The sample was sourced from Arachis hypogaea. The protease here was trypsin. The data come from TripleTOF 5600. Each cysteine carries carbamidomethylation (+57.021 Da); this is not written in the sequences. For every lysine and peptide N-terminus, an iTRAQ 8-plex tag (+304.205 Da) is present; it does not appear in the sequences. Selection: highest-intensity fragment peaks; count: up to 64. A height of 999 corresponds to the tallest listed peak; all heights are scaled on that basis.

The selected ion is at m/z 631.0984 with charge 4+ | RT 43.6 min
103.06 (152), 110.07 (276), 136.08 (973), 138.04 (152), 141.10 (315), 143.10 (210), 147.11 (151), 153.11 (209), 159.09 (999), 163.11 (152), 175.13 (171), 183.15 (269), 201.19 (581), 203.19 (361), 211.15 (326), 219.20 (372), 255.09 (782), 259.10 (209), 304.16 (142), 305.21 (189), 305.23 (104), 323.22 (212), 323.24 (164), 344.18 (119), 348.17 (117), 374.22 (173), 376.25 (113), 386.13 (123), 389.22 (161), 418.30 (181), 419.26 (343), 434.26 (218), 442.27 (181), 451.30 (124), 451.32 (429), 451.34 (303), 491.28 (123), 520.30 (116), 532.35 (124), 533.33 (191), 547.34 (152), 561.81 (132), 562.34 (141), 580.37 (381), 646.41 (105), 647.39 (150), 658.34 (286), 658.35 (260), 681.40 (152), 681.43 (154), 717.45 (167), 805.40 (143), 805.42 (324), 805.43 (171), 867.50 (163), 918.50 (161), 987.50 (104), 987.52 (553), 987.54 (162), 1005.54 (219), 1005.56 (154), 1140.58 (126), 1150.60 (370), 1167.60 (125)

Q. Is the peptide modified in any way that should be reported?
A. No modification to report.

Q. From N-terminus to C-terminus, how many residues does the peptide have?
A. Its length is 15 residues.

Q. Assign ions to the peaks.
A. 451.32 = y1 +K, 580.37 = y2 +E, 681.40 = y3 +T, 867.50 = y4 +W, 442.27 = b1 +H, 658.34 = b3 +SE, 805.42 = b4 +F, 918.50 = b5 +I, 1005.54 = b6 +S, 987.52 = b6-H2O, 1150.60 = b7-H2O, 110.07 = imm H, 136.08 = imm Y, 159.09 = imm W, 305.21 = whole tag

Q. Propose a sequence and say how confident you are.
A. HSEFISYPIYLWTEK (confidence 99%)

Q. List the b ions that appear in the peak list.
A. b1, b3, b4, b5 and b6.

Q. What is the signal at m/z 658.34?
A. m/z 658.34 represents b3, namely the first 3 residues (HSE), charge 1+.

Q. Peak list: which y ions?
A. y1, y2, y3 and y4.

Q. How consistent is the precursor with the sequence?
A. The theoretical value, m/z 631.0951, yields a relative error of +5.2 ppm.